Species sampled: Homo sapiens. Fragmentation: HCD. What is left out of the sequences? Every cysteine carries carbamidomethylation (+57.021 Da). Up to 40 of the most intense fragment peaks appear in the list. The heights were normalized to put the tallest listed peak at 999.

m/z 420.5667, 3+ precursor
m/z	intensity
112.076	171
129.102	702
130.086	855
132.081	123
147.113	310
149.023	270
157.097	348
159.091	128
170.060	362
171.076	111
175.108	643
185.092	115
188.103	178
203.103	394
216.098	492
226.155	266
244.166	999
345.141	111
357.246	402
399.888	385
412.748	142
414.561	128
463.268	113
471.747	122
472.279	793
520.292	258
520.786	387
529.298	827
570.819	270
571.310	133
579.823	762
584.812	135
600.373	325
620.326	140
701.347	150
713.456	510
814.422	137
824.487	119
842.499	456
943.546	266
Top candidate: TTNTELKDLPK
Estimated confidence: secure
Next best: -
Error: +1.1 ppm; Backbone bonds with an ion: 10 of 10; Taxon: Homo sapiens; Residues the ladder does not order: none
What each peak is: 129.102 -> y1-H2O, 130.086 -> y1-NH3, 147.113 -> y1, 175.108 -> a2, 185.092 -> b2-H2O, 188.103 -> internal TN-CO, 203.103 -> b2, 216.098 -> internal TN, 226.155 -> y2-H2O, 244.166 -> y2, 345.141 -> internal NTE, 357.246 -> y3, 412.748 -> y7-H2O²⁺, 414.561 -> precursor-H2O³⁺, 463.268 -> y8-H2O²⁺, 472.279 -> y4, 520.292 -> y9-H2O²⁺, 520.786 -> y9-NH3²⁺, 529.298 -> y9²⁺, 570.819 -> y10-H2O²⁺, 571.310 -> y10-NH3²⁺, 579.823 -> y10²⁺, 600.373 -> y5, 713.456 -> y6, 824.487 -> y7-H2O, 842.499 -> y7, 943.546 -> y8